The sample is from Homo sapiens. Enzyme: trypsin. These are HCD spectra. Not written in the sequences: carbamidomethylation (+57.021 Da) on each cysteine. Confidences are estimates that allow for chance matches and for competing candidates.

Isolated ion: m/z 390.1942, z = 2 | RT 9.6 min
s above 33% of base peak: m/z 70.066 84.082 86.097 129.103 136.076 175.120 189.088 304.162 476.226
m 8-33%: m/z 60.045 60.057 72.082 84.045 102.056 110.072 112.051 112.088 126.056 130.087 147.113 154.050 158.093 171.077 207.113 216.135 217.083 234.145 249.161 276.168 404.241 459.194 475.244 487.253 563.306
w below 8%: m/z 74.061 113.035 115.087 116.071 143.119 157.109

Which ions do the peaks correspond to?
147.113 y1+; 234.145 y2+; 563.306 y5+; 217.083 b2+; 129.103 y1-H2O+; 130.087 y1-NH3+; 216.135 y2-H2O+; 60.045 a1+; 189.088 a2+; 74.061 imm(T); 84.045 imm(E-H2O); 84.082 imm(K-NH3); 86.097 imm(L/I); 102.056 imm(E)

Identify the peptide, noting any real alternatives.
SEDTISK (good, 90%)

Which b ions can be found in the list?
b2.